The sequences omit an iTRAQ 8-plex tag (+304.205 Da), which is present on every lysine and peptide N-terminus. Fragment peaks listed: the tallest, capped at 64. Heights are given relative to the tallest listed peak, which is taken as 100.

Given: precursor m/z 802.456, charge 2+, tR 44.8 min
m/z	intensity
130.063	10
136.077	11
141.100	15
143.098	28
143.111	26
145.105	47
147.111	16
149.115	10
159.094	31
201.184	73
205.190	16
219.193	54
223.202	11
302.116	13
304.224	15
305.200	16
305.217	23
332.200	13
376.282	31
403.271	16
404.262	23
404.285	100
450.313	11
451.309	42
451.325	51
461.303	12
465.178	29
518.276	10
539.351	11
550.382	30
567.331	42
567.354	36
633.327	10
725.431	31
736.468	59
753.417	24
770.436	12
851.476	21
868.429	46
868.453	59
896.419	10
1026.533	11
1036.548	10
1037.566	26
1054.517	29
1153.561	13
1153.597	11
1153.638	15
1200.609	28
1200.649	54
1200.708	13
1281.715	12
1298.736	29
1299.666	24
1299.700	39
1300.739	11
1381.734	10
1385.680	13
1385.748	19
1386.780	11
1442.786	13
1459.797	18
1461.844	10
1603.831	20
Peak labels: 451.325: y1 | 550.382: y2 | 736.468: y3 | 851.476: y4 | 1037.566: y5 | 1200.649: y6 | 404.285: b1 | 567.354: b2 | 753.417: b3 | 868.453: b4 | 1054.517: b5 | 1153.597: b6 | 1036.548: b5-H2O | 376.282: a1 | 539.351: a2 | 725.431: a3 | 1026.533: a5 | 465.178: internal YWD | 136.077: immonium Y | 159.094: immonium W | 305.217: intact tag
Assignment: VYWDWVK
Confidence in the match: 0.99
Other contenders: -
Modified residues: only the fixed ones
Theoretical neutral mass: 1602.9020 Da
Matched intensity: 43%
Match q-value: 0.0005
Organism: Thermococcus eurythermalis
Observed mass: 1602.897 Da
Residues whose order the peaks leave open: none

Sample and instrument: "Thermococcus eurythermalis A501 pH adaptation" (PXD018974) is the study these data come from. The sample was obtained from Thermococcus eurythermalis. Cells lysed in urea/thiourea/CHAPS buffer, reduced, alkylated and acetone-precipitated; trypsin digest; 8-plex iTRAQ labelling; SCX fractionation into 20 fractions; nano-LC C18 reversed-phase, TripleTOF 5600, IDA positive mode. Sample conditions: strain: A501; material: cells; medium: Thermococcales rich medium; time: mid-exponential phase; mixed conditions: pH 4, pH 7 (control), pH 9; genome: CP008887-CP008888. The peptides come from proteins digested with trypsin. The data come from TripleTOF 5600.